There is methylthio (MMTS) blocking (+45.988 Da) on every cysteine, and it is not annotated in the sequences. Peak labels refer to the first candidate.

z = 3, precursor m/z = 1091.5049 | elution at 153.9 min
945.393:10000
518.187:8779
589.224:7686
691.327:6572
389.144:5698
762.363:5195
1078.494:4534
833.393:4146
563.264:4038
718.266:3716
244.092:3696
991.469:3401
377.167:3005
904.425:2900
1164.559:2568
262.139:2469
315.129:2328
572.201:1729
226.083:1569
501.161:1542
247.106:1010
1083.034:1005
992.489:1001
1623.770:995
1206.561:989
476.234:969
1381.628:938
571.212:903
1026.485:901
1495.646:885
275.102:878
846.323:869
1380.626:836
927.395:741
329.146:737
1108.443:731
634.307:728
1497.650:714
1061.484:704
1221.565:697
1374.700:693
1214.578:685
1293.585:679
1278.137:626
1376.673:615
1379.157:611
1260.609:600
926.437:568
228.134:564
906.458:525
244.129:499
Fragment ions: {"NE-H2O internal": 226.083, "QV internal": 228.134, "NE internal": 244.092, "y2-H2O": 244.129, "a2": 247.106, "y2": 262.139, "b2": 275.102, "NEA internal": 315.129, "AEQ internal": 329.146, "y3": 377.167, "b3": 389.144, "y4": 476.234, "b4-NH3": 501.161, "b4": 518.187, "y5": 563.264, "b5-H2O": 571.212, "b5-NH3": 572.201, "b5": 589.224, "y6": 634.307, "y7": 691.327, "b6": 718.266, "y8": 762.363, "y9": 833.393, "b7": 846.323, "y10": 904.425, "y19²⁺": 926.437, "b8-H2O": 927.395, "b8": 945.393, "y11": 991.469, "y21²⁺": 1026.485, "y12-NH3": 1061.484, "y12": 1078.494, "y22²⁺": 1083.034, "b9": 1108.443, "y23²⁺": 1164.559, "y13": 1206.561, "y25²⁺": 1278.137, "y14": 1293.585, "y15": 1380.626, "y15 isotope": 1381.628, "y16": 1495.646, "b29-NH3²⁺": 1497.650}
Match: (pyro)-QYNEAEQVYLSLLDKDSSQSSAAAGASVDDK
Est. probability: 99%
PTMs: cyclisation to pyroglutamate on the N-terminus
Molecular formula: C138H214N36O56
Calculated mass: 3271.5004 Da
Precursor error: -2.3 ppm
Matched intensity: 94%
Bond coverage: 25 of 30
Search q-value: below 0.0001
Protein match: 26S proteasome regulatory subunit RPN6 (RPN6, Q12377)
Location: 19-49
Protein's organism: Saccharomyces cerevisiae
Observed mass: 3271.493 Da

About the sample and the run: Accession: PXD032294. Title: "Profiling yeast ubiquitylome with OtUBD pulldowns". The sample was taken from Saccharomyces cerevisiae. enzyme=trypsin. MS used: Q Exactive.